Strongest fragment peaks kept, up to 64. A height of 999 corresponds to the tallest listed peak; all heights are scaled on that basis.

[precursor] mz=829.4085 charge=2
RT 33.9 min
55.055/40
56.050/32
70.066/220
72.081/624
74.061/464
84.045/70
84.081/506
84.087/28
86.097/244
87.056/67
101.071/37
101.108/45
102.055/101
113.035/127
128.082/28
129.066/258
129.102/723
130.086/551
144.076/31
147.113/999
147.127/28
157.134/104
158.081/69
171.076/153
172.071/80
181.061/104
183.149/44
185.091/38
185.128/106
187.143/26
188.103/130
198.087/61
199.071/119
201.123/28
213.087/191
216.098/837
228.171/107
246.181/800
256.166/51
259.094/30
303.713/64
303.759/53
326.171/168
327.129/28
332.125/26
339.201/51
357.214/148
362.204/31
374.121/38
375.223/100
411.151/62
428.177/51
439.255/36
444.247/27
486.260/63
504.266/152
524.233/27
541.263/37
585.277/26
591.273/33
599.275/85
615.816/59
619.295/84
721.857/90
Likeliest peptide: TNPDLLNRDDEEVK (almost certain)
Modified residues: none
Chemical formula: C68H112N20O28
Explained intensity: 82%
Protein: DNA-directed RNA polymerase subunit beta (rpoB, A0A3F3HHE0)
Species: Fructobacillus tropaeoli
Measured neutral mass: 1656.802 Da
Residues the ladder does not order: T1-N2, P3-D4, L6-D9
Identified fragments: imm P at 70.07, imm V at 72.08, a1+ at 74.06, imm E-H2O at 84.05, imm K-NH3 at 84.08, imm L/I at 86.10, imm N at 87.06, imm K at 101.11, imm E at 102.06, y1-H2O+ at 129.10, y1-NH3+ at 130.09, y1+ at 147.11, PD-CO internal at 185.09, a2+ at 188.10, b2-H2O+ at 198.09, b2-NH3+ at 199.07, PD internal at 213.09, b2+ at 216.10, y2-H2O+ at 228.17, y2+ at 246.18, EE internal at 259.09, PDL internal at 326.17, NPD internal at 327.13, y3-H2O+ at 357.21, DEE internal at 374.12, y3+ at 375.22, b4-NH3+ at 411.15, b4+ at 428.18, PDLL internal at 439.26, y4-H2O+ at 486.26, y4+ at 504.27, b5-NH3+ at 524.23, b5+ at 541.26, y10++ at 615.82, y5+ at 619.30, y12++ at 721.86

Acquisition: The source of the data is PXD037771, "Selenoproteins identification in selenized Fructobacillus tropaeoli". The sample derives from Fructobacillus tropaeoli. Digestion was done with trypsin. Instrument: Q Exactive HF; fragmentation: HCD.